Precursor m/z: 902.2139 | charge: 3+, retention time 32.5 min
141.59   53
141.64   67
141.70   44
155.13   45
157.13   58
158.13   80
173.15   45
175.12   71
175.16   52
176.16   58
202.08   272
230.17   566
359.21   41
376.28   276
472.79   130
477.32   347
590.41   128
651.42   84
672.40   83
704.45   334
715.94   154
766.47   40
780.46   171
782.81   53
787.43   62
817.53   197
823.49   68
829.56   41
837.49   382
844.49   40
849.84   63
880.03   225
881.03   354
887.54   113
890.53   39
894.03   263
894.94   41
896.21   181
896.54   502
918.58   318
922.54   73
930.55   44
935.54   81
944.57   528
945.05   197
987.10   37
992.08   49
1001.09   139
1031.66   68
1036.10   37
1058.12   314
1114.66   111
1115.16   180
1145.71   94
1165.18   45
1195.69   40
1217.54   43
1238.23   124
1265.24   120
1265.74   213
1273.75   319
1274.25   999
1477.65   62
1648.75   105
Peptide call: (tmt)-EK(tmt)LDK(tmt)EENITLNITK(tmt)
Probability correct: 99%
Monoisotopic mass: 2703.6194 Da
Precursor error: +0.2 ppm
Bond coverage: 13 of 14
Source protein: Tail-specific protease (EU348_19075, A0A411DS04)
Location: 621-635
Observed mass: 2703.620 Da
Order taken from the database: K2-L3
Annotated peaks:
141.59   53 (none)
141.64   67 (none)
141.70   44 (none)
155.13   45 (none)
157.13   58 (none)
158.13   80 (none)
173.15   45 (none)
175.12   71 (none)
175.16   52 (none)
176.16   58 (none)
202.08   272 (none)
230.17   566 (intact tag)
359.21   41 (b1)
376.28   276 (y1)
472.79   130 (b4++)
477.32   347 (y2)
590.41   128 (y3)
651.42   84 (b5++)
672.40   83 (none)
704.45   334 (y4)
715.94   154 (b6++)
766.47   40 (none)
780.46   171 (b7++)
782.81   53 (y14+++)
787.43   62 (none)
817.53   197 (y5)
823.49   68 (none)
829.56   41 (b3)
837.49   382 (b8++)
844.49   40 (none)
849.84   63 (none)
880.03   225 (none)
881.03   354 (y11++)
887.54   113 (none)
890.53   39 (none)
894.03   263 (b9++)
894.94   41 (none)
896.21   181 (precursor-H2O+++)
896.54   502 (precursor-NH3+++)
918.58   318 (y6)
922.54   73 (none)
930.55   44 (none)
935.54   81 (b10-H2O++)
944.57   528 (b4)
945.05   197 (none)
987.10   37 (none)
992.08   49 (b11-H2O++)
1001.09   139 (b11++)
1031.66   68 (y7)
1036.10   37 (none)
1058.12   314 (b12++)
1114.66   111 (b13++)
1115.16   180 (b13++ iso1)
1145.71   94 (y8)
1165.18   45 (b14++)
1195.69   40 (none)
1217.54   43 (none)
1238.23   124 (none)
1265.24   120 (none)
1265.74   213 (none)
1273.75   319 (none)
1274.25   999 (none)
1477.65   62 (none)
1648.75   105 (none)

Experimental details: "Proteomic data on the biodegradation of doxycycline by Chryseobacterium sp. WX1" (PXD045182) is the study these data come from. Species of origin: Chryseobacterium sp. P567. Experimental condition: strain: WX1; material: cells; time: 24 h; medium: doxycycline degradation medium. Peptides were produced with trypsin as the protease. MS instrument: Orbitrap Exploris 480 | fragmentation: HCD.